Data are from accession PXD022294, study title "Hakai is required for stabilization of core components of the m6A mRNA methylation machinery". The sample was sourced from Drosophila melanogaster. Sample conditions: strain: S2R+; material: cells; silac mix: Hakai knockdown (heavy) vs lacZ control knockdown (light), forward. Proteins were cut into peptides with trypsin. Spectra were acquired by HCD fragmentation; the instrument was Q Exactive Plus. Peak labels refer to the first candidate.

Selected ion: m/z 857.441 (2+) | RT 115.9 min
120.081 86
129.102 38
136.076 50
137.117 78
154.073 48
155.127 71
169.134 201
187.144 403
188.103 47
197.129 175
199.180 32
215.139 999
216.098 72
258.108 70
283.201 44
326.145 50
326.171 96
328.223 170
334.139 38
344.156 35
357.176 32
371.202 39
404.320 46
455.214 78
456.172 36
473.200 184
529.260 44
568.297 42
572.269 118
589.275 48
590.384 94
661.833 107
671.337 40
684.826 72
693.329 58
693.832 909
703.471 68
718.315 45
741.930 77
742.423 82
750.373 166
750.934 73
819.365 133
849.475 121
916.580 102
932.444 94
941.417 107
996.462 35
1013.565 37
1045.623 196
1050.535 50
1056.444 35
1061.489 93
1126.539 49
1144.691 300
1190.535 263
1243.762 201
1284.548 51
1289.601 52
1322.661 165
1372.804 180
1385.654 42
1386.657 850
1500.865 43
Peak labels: 155.13 [y1]; 371.20 [y3]; 589.28 [y5]; 718.32 [y6]; 819.37 [y7]; 932.44 [y8]; 1061.49 [y9]; 1190.54 [y10]; 1289.60 [y11]; 1386.66 [y12]; 693.83 [y12++]; 750.37 [y13++]; 215.14 [b2]; 328.22 [b3]; 137.12 [y1-H2O]; 1126.54 [y10-CH4SO]; 1322.66 [y12-CH4SO]; 661.83 [y12-CH4SO++]; 684.83 [y12-H2O++]; 197.13 [b2-H2O]; 187.14 [a2]; 326.17 [internal-PVE]; 455.21 [internal-PVEE]; 568.30 [internal-PVEEL]
Proposed peptide: TLIPVEELTEM(+15.99)ASEK(+8.01) (near certain, 99%)
Elemental formula: C67[13C]6H124N14[15N]2O28S
Monoisotopic mass: 1712.8634 Da
Explained intensity: 61%
Bond coverage: 11 of 14
From protein: Peptide-N(4)-(N-acetyl-beta-glucosaminyl)asparagine amidase (Pngl, Q7KRR5)
Taxon: Drosophila melanogaster
Neutral mass: 1712.867 Da